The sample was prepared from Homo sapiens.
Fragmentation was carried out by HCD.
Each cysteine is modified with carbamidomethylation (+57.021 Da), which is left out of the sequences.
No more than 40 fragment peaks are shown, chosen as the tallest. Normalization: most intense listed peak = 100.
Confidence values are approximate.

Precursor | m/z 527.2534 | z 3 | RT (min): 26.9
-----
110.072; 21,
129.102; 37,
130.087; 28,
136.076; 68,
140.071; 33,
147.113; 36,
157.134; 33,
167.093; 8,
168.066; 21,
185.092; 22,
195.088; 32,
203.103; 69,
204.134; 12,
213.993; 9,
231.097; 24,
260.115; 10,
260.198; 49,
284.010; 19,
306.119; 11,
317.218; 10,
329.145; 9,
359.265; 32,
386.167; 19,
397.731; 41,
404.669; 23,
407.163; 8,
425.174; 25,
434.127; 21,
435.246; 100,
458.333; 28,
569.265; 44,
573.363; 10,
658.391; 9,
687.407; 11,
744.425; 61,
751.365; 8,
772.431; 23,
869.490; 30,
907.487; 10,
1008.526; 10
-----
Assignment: TEGHM(ox)TYGNDVVLK (prob. 99%)
PTMs: oxidation on M5 | Elemental formula: C67H106N18O24S | Theoretical neutral mass: 1578.7348 Da | Precursor mass error: +2.3 ppm | Explained intensity: 55% | Backbone bonds with an ion: 11 of 13 | Source protein: V-set and immunoglobulin domain-containing protein 8 (VSIG8, P0DPA2) | Position in protein: 153-166 | Neutral mass: 1578.738 Da | Order not fixed by the main ion series: T1-E2, G3-H4
Peak identities: 110.072 [imm. H] | 129.102 [y1-H2O] | 130.087 [y1-NH3] | 136.076 [imm. Y] | 147.113 [y1] | 167.093 [internal GH-CO] | 195.088 [internal GH] | 203.103 [a2] | 231.097 [b2] | 260.198 [y2] | 329.145 [internal NDV] | 359.265 [y3] | 386.167 [internal GNDV] | 407.163 [b4-H2O] | 425.174 [b4] | 458.333 [y4] | 573.363 [y5] | 687.407 [y6] | 744.425 [y7] | 907.487 [y8] | 1008.526 [y9]